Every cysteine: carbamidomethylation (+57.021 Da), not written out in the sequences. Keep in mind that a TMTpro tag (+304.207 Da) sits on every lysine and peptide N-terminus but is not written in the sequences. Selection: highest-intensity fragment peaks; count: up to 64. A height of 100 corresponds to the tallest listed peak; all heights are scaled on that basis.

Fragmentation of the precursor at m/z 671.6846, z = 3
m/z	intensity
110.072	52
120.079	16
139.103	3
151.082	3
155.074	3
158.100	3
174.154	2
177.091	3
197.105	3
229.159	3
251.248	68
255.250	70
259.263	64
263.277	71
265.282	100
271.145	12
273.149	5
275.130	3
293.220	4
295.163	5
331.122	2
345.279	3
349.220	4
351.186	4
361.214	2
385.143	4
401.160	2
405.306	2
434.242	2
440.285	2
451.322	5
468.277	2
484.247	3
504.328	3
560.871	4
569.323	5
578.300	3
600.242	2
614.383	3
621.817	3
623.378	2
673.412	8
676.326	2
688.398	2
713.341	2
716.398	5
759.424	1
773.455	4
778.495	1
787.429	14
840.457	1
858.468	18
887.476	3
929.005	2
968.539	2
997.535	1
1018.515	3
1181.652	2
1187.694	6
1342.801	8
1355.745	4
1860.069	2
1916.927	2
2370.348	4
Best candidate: YTFAAHMDGTYK
Conf.: 0.99
Theoretical neutral mass: 2012.0323 Da
Mass error: -0.2 ppm
Matched intensity: 21%
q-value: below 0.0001
Organism: Cricetulus griseus
Observed mass: 2012.032 Da
Stretches of unproven order: D8-T10
Interpreted peaks: {"y1": 451.322, "y2": 614.383, "y5": 887.476, "y6": 1018.515, "y7²⁺": 578.300, "b1": 468.277, "b2": 569.323, "b3": 716.398, "b4": 787.429, "b5": 858.468, "y3-H2O²⁺": 349.220, "b5-H2O": 840.457, "a1": 440.285, "a3": 688.398, "H immonium": 110.072, "F immonium": 120.079}

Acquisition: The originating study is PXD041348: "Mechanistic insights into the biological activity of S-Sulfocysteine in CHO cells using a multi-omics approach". Source species: Cricetulus griseus. The sample: run type: fraction series; strain: CHO-K1 GS; material: cells; extract: tryptic peptides, high pH reversed-phase fraction; fraction: fraction 3. Digest: trypsin. Source instrument: timsTOF Pro.